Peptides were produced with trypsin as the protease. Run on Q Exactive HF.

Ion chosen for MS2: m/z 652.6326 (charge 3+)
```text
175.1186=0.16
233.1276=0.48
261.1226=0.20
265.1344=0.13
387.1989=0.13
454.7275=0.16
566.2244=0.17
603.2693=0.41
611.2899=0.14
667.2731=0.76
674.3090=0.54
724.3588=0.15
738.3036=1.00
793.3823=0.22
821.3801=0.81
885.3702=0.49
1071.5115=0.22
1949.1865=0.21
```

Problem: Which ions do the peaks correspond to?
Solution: 175.1186 y1 | 233.1276 internal-PY-CO | 261.1226 internal-PY | 387.1989 y3-CH4SO | 454.7275 b8 2+ | 566.2244 y4 | 603.2693 y5-CH4SO | 611.2899 b5 | 667.2731 y5 | 674.3090 y6-CH4SO | 724.3588 b6 | 738.3036 y6 | 793.3823 b7-H2O | 821.3801 y7-CH4SO | 885.3702 y7 | 1071.5115 b9

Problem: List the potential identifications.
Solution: FDKGYISPYFATDM[+15.9949]ER
Confidence in the match: very high, 99%